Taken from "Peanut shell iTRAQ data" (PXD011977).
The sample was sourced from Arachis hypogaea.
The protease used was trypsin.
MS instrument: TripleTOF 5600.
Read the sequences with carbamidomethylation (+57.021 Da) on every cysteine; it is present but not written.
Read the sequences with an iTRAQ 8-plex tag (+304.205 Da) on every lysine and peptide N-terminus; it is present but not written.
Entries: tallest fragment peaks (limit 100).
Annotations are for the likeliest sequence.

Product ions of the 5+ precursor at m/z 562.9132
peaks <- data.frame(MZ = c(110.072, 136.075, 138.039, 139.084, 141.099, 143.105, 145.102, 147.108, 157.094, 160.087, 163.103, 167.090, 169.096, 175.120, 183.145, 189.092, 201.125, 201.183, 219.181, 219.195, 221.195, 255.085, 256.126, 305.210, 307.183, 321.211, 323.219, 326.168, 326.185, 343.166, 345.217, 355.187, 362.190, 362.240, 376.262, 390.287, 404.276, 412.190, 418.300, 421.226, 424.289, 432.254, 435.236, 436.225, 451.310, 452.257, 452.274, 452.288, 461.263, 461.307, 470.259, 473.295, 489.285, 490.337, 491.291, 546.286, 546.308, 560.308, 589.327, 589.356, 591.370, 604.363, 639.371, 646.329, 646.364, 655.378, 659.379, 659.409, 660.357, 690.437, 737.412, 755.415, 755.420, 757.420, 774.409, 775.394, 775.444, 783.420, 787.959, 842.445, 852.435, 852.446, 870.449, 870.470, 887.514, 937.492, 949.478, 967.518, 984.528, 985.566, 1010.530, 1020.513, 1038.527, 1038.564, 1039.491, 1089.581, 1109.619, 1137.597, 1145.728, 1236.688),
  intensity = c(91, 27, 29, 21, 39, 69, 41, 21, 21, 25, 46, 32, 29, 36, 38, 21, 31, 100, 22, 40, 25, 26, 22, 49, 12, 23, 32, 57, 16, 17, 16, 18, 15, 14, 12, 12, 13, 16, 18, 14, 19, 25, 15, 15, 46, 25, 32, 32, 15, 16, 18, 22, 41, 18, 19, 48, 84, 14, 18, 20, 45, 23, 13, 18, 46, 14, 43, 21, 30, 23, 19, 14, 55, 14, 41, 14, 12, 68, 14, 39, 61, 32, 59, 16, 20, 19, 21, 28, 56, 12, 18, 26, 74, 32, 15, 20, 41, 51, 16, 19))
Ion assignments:
| m/z | ion |
|---|---|
| 110.07 | imm(H) |
| 175.12 | y1 |
| 256.13 | SPA internal |
| 305.21 | tag ion |
| 326.17 | PID internal |
| 343.17 | DLGG internal |
| 345.22 | y3 |
| 424.29 | a1 |
| 432.25 | y4 |
| 435.24 | y9-H2O^2 |
| 452.27 | b1 |
| 489.29 | y5 |
| 546.31 | y6 |
| 560.31 | b8-H2O^2 |
| 589.33 | b2 |
| 591.37 | TGK internal |
| 646.36 | b3 |
| 659.38 | y7 |
| 660.36 | b10-H2O^2 |
| 690.44 | VTGK internal |
| 737.41 | y12^2 |
| 755.42 | a4 |
| 774.41 | y8 |
| 783.42 | b4 |
| 787.96 | y13^2 |
| 842.45 | a5 |
| 852.45 | b5-H2O |
| 870.45 | b5 |
| 870.47 | y9-NH3 |
| 887.51 | y9 |
| 949.48 | b6-H2O |
| 967.52 | b6 |
| 984.53 | y10 |
| 1010.53 | a7 |
| 1020.51 | b7-H2O |
| 1038.53 | b7 |
| 1109.62 | a8 |
| 1137.60 | b8 |
| 1236.69 | b9 |
Peptide call: FHGHSPAVVTGKPIDLGGSLGR
Certainty: 0.99
Chemical formula: C112[13C]14H204N36[15N]2O34 | Monoisotopic mass: 2809.5813 Da | Precursor mass error: -18.3 ppm | Bond coverage: 19 of 21 | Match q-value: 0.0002 | Organism: Arachis hypogaea